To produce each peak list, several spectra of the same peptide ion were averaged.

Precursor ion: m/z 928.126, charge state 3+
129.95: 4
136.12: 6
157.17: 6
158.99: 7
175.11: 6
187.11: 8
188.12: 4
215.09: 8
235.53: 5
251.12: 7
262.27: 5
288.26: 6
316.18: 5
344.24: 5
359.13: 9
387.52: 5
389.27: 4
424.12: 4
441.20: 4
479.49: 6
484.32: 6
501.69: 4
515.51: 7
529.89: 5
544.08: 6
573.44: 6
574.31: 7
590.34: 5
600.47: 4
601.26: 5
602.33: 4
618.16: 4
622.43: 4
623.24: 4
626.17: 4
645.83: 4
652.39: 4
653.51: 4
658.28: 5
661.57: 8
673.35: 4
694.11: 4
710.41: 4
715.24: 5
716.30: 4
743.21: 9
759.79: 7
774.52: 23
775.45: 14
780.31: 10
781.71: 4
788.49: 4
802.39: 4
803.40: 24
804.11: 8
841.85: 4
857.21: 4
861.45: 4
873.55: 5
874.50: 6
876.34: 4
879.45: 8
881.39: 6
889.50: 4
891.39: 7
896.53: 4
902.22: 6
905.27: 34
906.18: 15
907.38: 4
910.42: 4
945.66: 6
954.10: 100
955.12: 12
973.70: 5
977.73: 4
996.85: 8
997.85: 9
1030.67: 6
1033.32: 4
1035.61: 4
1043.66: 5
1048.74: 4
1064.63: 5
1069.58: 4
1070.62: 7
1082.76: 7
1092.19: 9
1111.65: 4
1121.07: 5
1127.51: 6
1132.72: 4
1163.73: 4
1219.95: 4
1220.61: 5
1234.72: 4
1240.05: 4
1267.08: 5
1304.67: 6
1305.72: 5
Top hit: TLEWATSSPPPFYN[Deamidated]FAVVPHVHER
Confidence: almost certain
Alternatives: none found
Modified residues: deamidation on N14; Molecular formula: C131H184N32O36; Matched intensity: 35%; Bond coverage: 12 of 23; Order not shown by the fragments: T1-L2, W4-A5, T6-S7, P11-F15, A16-V17, P19-V21, H22-E23
Fragment assignments: 954.10 (y16^2+), 905.27 (y15^2+), 774.52 (y6), 775.45 (y6 iso1), 997.85 (y17^2+), 187.11 (a2), 215.09 (b2), 1070.62 (b10), 136.12 (imm(Y)), 175.11 (y1), 873.55 (y7), 344.24 (b3), 601.26 (b5), 1043.66 (y9), 316.18 (a3), 876.34 (b8), 441.20 (y3)

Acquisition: This one is from Escherichia coli. Method used for fragmentation: HCD. Fragment masses are of low resolution, good to about 0.5 m/z.